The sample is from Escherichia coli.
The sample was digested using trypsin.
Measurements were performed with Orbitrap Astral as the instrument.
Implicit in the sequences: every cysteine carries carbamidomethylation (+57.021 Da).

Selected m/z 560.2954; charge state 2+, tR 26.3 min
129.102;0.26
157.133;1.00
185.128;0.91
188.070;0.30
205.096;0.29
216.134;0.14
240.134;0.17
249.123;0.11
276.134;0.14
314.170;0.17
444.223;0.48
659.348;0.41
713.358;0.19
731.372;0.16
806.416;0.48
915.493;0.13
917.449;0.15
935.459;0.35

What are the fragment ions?
205.096 [y1] | 276.134 [y2] | 444.223 [y4] | 659.348 [y6] | 806.416 [y7] | 935.459 [y8] | 185.128 [b2] | 314.170 [b3] | 915.493 [b9] | 917.449 [y8-H2O] | 157.133 [a2] | 216.134 [int. SK] | 240.134 [int. PAA]

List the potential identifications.
ALEFSKPAAW
How sure: very strong, 99%

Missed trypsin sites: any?
There are none.